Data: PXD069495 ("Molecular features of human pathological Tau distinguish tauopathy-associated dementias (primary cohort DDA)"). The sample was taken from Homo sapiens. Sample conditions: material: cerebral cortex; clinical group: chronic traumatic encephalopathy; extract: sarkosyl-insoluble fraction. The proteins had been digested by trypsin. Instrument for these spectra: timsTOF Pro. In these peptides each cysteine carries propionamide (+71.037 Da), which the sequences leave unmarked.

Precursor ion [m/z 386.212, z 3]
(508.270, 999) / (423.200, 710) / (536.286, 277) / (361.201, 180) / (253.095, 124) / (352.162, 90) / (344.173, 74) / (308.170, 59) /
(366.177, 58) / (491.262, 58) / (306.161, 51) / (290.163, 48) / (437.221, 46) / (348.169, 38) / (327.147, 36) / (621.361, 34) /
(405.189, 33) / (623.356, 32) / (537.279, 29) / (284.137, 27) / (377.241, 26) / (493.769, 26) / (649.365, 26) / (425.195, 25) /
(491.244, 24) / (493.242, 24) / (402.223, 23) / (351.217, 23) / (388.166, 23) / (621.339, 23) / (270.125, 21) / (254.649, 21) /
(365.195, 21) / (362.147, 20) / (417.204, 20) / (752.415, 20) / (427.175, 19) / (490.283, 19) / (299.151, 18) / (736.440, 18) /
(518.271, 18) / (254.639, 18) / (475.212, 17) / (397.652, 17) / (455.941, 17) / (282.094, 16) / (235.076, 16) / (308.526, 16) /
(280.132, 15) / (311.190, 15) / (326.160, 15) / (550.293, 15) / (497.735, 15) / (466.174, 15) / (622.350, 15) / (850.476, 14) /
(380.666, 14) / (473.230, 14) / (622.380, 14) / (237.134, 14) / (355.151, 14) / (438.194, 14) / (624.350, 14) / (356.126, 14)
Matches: {"AVHDLIFWR": "99%"}
Bond coverage: 6 of 8
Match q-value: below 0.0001
Neutral mass: 1155.614 Da
Peaks accounted for:
(508.270, 999) "y3" / (423.200, 710) "b4" / (536.286, 277) "b5" / (361.201, 180) "y2" / (253.095, 124) "internal HD" / (352.162, 90) "internal VHD" / (344.173, 74) "y2-NH3" / (308.170, 59) "b3" /
(366.177, 58) "internal HDL" / (491.262, 58) "unassigned" / (306.161, 51) "unassigned" / (290.163, 48) "b3-H2O" / (437.221, 46) "unassigned" / (348.169, 38) "unassigned" / (327.147, 36) "unassigned" / (621.361, 34) "y4" /
(405.189, 33) "b4-H2O" / (623.356, 32) "unassigned" / (537.279, 29) "unassigned" / (284.137, 27) "unassigned" / (377.241, 26) "unassigned" / (493.769, 26) "y7²⁺" / (649.365, 26) "b6" / (425.195, 25) "unassigned" /
(491.244, 24) "y3-NH3" / (493.242, 24) "unassigned" / (402.223, 23) "unassigned" / (351.217, 23) "unassigned" / (388.166, 23) "unassigned" / (621.339, 23) "unassigned" / (270.125, 21) "unassigned" / (254.649, 21) "unassigned" /
(365.195, 21) "unassigned" / (362.147, 20) "unassigned" / (417.204, 20) "unassigned" / (752.415, 20) "unassigned" / (427.175, 19) "unassigned" / (490.283, 19) "unassigned" / (299.151, 18) "unassigned" / (736.440, 18) "unassigned" /
(518.271, 18) "b5-H2O" / (254.639, 18) "y3²⁺" / (475.212, 17) "unassigned" / (397.652, 17) "unassigned" / (455.941, 17) "unassigned" / (282.094, 16) "unassigned" / (235.076, 16) "unassigned" / (308.526, 16) "unassigned" /
(280.132, 15) "unassigned" / (311.190, 15) "unassigned" / (326.160, 15) "unassigned" / (550.293, 15) "unassigned" / (497.735, 15) "unassigned" / (466.174, 15) "unassigned" / (622.350, 15) "unassigned" / (850.476, 14) "unassigned" /
(380.666, 14) "unassigned" / (473.230, 14) "unassigned" / (622.380, 14) "unassigned" / (237.134, 14) "unassigned" / (355.151, 14) "unassigned" / (438.194, 14) "unassigned" / (624.350, 14) "unassigned" / (356.126, 14) "unassigned"